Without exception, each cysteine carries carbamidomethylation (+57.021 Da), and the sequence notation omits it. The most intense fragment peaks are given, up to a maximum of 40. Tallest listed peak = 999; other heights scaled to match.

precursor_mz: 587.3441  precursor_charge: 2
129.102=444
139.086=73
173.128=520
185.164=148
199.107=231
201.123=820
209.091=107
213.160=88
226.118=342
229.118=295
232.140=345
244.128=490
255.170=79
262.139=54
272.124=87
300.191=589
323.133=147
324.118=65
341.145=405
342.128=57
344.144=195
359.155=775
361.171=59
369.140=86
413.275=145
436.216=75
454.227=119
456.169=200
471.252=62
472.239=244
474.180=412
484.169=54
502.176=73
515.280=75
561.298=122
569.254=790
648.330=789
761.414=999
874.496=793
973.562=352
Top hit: SLVIISTLDGR - 0.99
Chemical formula: C51H92N14O17
Theoretical neutral mass: 1172.6765 Da
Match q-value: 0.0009
Ion assignments:
173.128 → a2
185.164 → internal LV-28
201.123 → b2
213.160 → internal LV
229.118 → internal LD
232.140 → y2
300.191 → b3
413.275 → b4
561.298 → y5
648.330 → y6
761.414 → y7
874.496 → y8
973.562 → y9

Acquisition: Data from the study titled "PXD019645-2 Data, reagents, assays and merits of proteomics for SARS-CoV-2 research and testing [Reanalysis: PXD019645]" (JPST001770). Cell line proteomes, deep-scale with peptide fractionation; LC-MS/MS on an Orbitrap Fusion Lumos; reanalysed with MaxQuant. Digested with trypsin. The instrument was Orbitrap Fusion Lumos.